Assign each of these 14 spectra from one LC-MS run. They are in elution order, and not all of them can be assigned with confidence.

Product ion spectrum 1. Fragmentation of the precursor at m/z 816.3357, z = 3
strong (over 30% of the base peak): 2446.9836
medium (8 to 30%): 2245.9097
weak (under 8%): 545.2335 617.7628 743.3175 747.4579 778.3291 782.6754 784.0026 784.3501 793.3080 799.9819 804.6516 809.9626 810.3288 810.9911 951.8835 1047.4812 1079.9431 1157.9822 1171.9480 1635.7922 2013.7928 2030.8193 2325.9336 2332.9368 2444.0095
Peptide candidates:
1. NSSQQDNSSRES[+79.9663]PSLEDEETK - medium, 65%
2. NSSQQDNSS[+79.9663]RESPSLEDEETK - very low, 15%
3. NSSQQDNS[+79.9663]SRESPSLEDEETK - very low, 10%
Source protein: Remodeling and spacing factor 1 (RSF1, Q96T23)
Location: 216-236
Ions assigned under the best match:
m/z 1047.48: y9
m/z 951.88: y16 2+
m/z 2030.82: y17
m/z 1079.94: y18 2+
m/z 2245.91: y19
m/z 2332.94: y20
m/z 545.23: b5
m/z 2013.79: y17-NH3
m/z 810.33: precursor-H2O 3+
m/z 2446.98: precursor

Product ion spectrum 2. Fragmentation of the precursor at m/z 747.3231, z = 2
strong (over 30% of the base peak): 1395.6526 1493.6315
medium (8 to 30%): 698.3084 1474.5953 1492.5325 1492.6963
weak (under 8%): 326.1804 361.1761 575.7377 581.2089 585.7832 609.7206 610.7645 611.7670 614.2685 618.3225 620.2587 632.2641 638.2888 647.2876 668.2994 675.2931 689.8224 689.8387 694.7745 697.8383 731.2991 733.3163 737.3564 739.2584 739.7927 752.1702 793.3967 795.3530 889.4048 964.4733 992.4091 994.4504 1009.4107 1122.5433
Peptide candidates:
1. C[+57.0215]LSAAEEKYS[+79.9663]QK - fairly high, 90%
Mass error: +3.2 ppm
Intensity explained: 39%
Cleavages seen: 4 of 11
Residues whose order the peaks leave open: C1-L2, S3-E6, Y9-K12
Ions assigned:
m/z 733.32: y5
m/z 610.76: y10 2+
m/z 632.26: b6
m/z 889.40: b8
m/z 964.47: y8-H3PO4
m/z 1122.54: y10-H3PO4
m/z 618.32: y11-H3PO4 2+
m/z 614.27: b6-H2O
m/z 1493.63: precursor

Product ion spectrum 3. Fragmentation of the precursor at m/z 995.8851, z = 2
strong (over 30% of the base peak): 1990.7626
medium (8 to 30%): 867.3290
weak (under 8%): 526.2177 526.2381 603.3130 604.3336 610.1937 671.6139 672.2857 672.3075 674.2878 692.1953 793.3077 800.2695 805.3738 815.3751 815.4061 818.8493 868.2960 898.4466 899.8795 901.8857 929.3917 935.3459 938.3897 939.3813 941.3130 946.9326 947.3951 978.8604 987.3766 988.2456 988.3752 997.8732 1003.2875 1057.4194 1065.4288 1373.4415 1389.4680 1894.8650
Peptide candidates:
1. QEPTSESS[+79.9663]MEDSPTTER - low, 40%
2. QEPTSES[+79.9663]SMEDSPTTER - very low, 30%
3. QEPTSESSMEDS[+79.9663]PTTER - very low, 20%
Source protein: TATA-binding protein-associated factor 172 (BTAF1, O14981)
Location: 84-100
Ions assigned under the best match:
m/z 603.31: y5
m/z 805.37: y7
m/z 867.33: y15 2+
m/z 672.29: b6
m/z 526.22: b5-NH3
m/z 987.38: precursor-NH3 2+
m/z 1990.76: precursor

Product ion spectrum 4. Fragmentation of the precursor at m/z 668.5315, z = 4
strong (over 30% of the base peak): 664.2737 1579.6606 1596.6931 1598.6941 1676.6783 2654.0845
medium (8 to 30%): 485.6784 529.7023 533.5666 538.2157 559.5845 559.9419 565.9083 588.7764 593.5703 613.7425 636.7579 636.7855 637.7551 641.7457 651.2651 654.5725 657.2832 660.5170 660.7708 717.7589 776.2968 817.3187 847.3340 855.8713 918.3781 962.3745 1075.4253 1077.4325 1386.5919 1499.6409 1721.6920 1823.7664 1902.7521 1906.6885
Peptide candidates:
1. YRTT[+79.9663]SSANNPNLMYQDEC[+57.0215]DRR - very low, 20%
2. Y[+79.9663]RTTSSANNPNLMYQDEC[+57.0215]DRR - very low, 20%
3. YRTTS[+79.9663]SANNPNLMYQDEC[+57.0215]DRR - very low, 20%
4. YRT[+79.9663]TSSANNPNLMYQDEC[+57.0215]DRR - very low, 20%
Ions assigned under the best match:
m/z 636.76: y9 2+
m/z 1499.64: y11
m/z 1596.69: y12
m/z 855.87: y13 2+
m/z 776.30: b6
m/z 847.33: b7
m/z 1075.43: b9
m/z 538.22: b9 2+
m/z 1579.66: y12-NH3
m/z 529.70: b9-NH3 2+
m/z 1676.68: b14-NH3
m/z 664.27: precursor-NH3 4+

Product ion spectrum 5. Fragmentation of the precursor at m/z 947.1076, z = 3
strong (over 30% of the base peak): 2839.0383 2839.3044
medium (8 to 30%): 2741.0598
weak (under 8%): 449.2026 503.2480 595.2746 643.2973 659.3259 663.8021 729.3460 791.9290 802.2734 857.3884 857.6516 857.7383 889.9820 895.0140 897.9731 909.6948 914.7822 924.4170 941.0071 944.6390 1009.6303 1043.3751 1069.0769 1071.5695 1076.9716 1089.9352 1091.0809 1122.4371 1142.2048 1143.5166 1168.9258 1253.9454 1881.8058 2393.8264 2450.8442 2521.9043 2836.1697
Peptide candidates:
1. KIQQGEEEEKESS[+79.9663]GEIEAAPVTGTGR - very low, 30%
2. KIQQGEEEEKES[+79.9663]SGEIEAAPVTGTGR - very low, 25%
Ions assigned under the best match:
m/z 1071.57: y11
m/z 1881.81: b16
m/z 1076.97: b19 2+
m/z 2839.30: precursor

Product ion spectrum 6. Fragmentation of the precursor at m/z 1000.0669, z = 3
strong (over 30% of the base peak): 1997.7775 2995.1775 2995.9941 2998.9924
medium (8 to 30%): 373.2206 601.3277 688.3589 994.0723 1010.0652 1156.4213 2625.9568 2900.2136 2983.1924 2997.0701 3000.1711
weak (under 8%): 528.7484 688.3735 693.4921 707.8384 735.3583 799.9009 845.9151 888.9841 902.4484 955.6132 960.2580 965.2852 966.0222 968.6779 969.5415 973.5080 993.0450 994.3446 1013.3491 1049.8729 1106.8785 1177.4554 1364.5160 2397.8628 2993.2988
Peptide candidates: no peptide assigned

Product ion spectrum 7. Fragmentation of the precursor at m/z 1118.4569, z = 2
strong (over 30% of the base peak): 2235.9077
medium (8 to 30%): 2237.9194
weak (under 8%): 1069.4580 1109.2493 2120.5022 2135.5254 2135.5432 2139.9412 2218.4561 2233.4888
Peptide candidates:
1. S[+79.9663]QSESSDEVTELDLS[+79.9663]HGKK - very low, 10%
2. SQS[+79.9663]ESSDEVTELDLS[+79.9663]HGKK - very low, 5%
3. SQSESS[+79.9663]DEVTELDLS[+79.9663]HGKK - very low, 5%
4. SQSES[+79.9663]SDEVTELDLS[+79.9663]HGKK - very low, 5%
Ions assigned under the best match:
m/z 1069.46: precursor-H3PO4 2+
m/z 2235.91: precursor

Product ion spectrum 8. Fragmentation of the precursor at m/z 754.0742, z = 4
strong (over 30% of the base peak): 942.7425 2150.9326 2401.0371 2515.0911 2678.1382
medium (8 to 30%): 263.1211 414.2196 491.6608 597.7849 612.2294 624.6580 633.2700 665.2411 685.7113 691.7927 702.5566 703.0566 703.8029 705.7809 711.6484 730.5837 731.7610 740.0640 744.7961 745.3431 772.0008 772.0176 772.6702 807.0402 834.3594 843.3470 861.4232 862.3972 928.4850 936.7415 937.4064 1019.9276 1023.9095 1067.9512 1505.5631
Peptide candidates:
1. GMFYNSY[+79.9663]PQQDGKSDGTETSTNLHQK - very low, 25%
2. GMFY[+79.9663]NSYPQQDGKSDGTETSTNLHQK - very low, 20%
3. GMFYNSYPQQDGKS[+79.9663]DGTETSTNLHQK - very low, 5%
4. GMFYNS[+79.9663]YPQQDGKSDGTETSTNLHQK - very low, 5%
Ions assigned under the best match:
m/z 414.22: y7 2+
m/z 928.49: y8
m/z 772.00: y20 3+
m/z 2401.04: y21
m/z 2515.09: y22
m/z 2678.14: y23

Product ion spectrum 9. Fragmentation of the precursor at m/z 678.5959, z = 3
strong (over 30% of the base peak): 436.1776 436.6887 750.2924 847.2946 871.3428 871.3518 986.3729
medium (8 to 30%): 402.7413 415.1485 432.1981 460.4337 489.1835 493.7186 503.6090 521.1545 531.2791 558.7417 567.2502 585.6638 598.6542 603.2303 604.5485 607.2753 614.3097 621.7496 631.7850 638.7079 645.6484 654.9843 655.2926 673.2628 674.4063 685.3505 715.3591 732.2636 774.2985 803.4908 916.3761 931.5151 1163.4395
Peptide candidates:
1. AHFDYDPSDDPY[+79.9663]VPC[+57.0215]R - fairly high, 90%
Mass error: -0.2 ppm
Intensity explained: 35%
Cleavages seen: 5 of 15
Source protein: Protein PALS1 (PALS1, Q8N3R9)
Location: 352-367
Residues whose order the peaks leave open: A1-D9, P14-R16
Ions assigned:
m/z 432.20: y3
m/z 531.28: y4
m/z 774.30: y5
m/z 871.35: y6
m/z 436.18: y6 2+
m/z 986.37: y7
m/z 1163.44: b10
m/z 621.75: b11-H2O 2+

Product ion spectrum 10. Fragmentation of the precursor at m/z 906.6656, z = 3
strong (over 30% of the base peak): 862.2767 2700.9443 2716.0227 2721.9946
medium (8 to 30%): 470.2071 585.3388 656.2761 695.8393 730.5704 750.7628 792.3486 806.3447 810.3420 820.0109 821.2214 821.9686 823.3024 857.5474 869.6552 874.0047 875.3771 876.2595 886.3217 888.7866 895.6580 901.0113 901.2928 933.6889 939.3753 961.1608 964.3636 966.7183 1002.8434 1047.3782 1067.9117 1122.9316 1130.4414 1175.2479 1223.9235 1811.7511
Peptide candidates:
1. NTY[+79.9663]QGFNGMDRDY[+79.9663]GPGSYGGMDR - very low, 30%
2. NTY[+79.9663]QGFNGMDRDYGPGSY[+79.9663]GGMDR - very low, 15%
3. NTY[+79.9663]QGFNGMDRDYGPGS[+79.9663]YGGMDR - very low, 5%
Ions assigned under the best match:
m/z 470.21: y9 2+
m/z 964.36: y17 2+
m/z 1130.44: y20 2+
m/z 874.00: precursor-H3PO4 3+

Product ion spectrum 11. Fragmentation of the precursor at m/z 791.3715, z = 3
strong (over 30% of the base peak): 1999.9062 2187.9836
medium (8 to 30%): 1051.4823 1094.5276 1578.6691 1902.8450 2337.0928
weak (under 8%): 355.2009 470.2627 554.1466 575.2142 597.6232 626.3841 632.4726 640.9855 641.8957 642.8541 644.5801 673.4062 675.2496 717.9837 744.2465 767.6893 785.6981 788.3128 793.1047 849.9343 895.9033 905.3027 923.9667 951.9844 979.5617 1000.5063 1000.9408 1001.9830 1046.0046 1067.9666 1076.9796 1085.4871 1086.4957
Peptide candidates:
1. AISTPIITAQLDKDDDADY[+79.9663]AR - fairly high, 90%
Mass error: -0.7 ppm
Intensity explained: 60%
Cleavages seen: 7 of 20
Source protein: DNA-directed RNA polymerase III subunit RPC1 (POLR3A, O14802)
Location: 1079-1099
Residues whose order the peaks leave open: S3-T4, I6-T8, A9-D14, A17-R21
Ions assigned:
m/z 675.25: y5
m/z 905.30: y7
m/z 788.31: y13 2+
m/z 1902.85: y16
m/z 1999.91: y17
m/z 2187.98: y19
m/z 767.69: y20 3+
m/z 470.26: b5
m/z 1085.49: y19-H2O 2+
m/z 355.20: b4-H2O
m/z 785.70: precursor-NH3 3+

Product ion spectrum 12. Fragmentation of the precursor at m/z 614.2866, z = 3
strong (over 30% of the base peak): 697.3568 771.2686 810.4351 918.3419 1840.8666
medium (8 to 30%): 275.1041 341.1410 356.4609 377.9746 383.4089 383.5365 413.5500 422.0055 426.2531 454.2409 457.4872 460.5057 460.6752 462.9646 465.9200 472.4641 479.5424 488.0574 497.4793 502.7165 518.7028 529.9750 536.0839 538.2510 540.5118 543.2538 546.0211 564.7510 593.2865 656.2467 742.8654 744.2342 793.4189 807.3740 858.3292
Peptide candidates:
1. DLKPENLLFDEY[+79.9663]HK - fairly high, 90%
Mass error: -3.5 ppm
Intensity explained: 41%
Cleavages seen: 6 of 13
Source protein: Maternal embryonic leucine zipper kinase (MELK, Q14680)
Location: 132-145
Residues whose order the peaks leave open: D1-L2, K3-N6, E11-K14
Ions assigned:
m/z 656.25: y4
m/z 771.27: y5
m/z 918.34: y6
m/z 538.25: y12 3+
m/z 697.36: b6
m/z 810.44: b7
m/z 793.42: b7-NH3
m/z 1840.87: precursor

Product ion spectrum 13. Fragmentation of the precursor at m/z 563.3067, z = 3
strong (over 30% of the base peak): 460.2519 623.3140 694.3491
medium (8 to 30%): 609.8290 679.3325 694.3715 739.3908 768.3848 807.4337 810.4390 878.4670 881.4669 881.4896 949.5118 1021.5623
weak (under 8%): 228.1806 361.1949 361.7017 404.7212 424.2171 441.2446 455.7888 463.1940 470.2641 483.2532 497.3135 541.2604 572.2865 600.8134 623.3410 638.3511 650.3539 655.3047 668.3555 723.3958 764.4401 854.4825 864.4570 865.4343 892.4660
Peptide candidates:
1. IINEPTAAAIAYGLDR - high, 99%
Mass error: +2.5 ppm
Intensity explained: 64%
Cleavages seen: 8 of 15
Residues whose order the peaks leave open: I1-E4, P5-T6, G13-R16
Ions assigned:
m/z 460.25: y4
m/z 623.31: y5
m/z 694.35: y6
m/z 807.43: y7
m/z 878.47: y8
m/z 949.51: y9
m/z 609.83: y12 2+
m/z 470.26: b4
m/z 668.36: b6
m/z 739.39: b7
m/z 810.44: b8
m/z 881.47: b9
m/z 600.81: y12-H2O 2+
m/z 650.35: b6-H2O
m/z 864.46: b9-NH3

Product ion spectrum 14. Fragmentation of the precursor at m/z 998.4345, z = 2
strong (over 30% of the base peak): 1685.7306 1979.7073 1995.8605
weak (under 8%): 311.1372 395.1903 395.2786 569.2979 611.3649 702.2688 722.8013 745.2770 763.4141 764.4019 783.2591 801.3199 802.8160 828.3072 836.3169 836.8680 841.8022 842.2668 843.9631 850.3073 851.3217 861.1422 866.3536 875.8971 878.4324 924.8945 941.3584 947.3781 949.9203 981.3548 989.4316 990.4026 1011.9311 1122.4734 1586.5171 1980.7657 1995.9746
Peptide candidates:
1. FYPLEIDY[+79.9663]GQDEEAVK - fairly high, 90%
Mass error: -0.3 ppm
Intensity explained: 56%
Cleavages seen: 4 of 15
Source protein: Poly [ADP-ribose] polymerase 1 (PARP1, P09874)
Location: 638-653
Residues whose order the peaks leave open: P3-I6, Y8-K16
Ions assigned:
m/z 1685.73: y14
m/z 924.89: y15 2+
m/z 311.14: b2
m/z 763.41: b6
m/z 878.43: b7
m/z 989.43: precursor-H2O 2+
m/z 1995.86: precursor

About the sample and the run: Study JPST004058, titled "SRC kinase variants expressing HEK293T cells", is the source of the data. The sample comes from Homo sapiens. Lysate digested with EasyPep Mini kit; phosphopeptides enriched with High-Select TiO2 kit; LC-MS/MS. Conditions of this sample: strain: HEK293T; material: cell lysate; extract: TiO2 phosphopeptide enrichment. Digestion: trypsin.